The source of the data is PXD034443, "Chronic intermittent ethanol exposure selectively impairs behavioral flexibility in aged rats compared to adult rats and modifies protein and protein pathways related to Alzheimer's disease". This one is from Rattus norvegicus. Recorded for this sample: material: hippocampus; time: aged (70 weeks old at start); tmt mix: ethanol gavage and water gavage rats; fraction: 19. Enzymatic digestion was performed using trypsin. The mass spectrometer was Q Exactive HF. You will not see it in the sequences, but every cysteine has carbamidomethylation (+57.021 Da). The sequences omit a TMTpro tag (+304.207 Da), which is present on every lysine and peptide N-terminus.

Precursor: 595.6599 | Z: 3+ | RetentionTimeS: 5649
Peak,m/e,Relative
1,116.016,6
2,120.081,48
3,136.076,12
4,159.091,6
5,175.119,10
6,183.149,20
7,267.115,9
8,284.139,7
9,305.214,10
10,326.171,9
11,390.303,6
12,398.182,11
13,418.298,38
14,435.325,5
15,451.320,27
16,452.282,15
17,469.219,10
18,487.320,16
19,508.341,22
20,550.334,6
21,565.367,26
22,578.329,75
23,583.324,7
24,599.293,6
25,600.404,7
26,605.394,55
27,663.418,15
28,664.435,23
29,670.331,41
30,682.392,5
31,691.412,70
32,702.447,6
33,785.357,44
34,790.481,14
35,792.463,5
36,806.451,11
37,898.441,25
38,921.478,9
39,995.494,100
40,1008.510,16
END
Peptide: ICLVPLDAFNYR
Certainty: secure
Lower-ranked matches: -
Explained intensity: 62%
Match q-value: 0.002
Protein: Leucine-rich repeat transmembrane protein FLRT2 (Flrt2, D3ZTV3)
Location: 491-502
Organism: Rattus norvegicus
Stretches of unproven order: F9-Y11
What each peak is: y1 = 175.119, y4 = 599.293, y5 = 670.331, y6 = 785.357, y7 = 898.441, y8 = 995.494, b1 = 418.298, b2 = 578.329, b3 = 691.412, b4 = 790.481, a1 = 390.303, a2 = 550.334, a3 = 663.418, PLD internal = 326.171, imm. F = 120.081, imm. Y = 136.076, whole tag = 305.214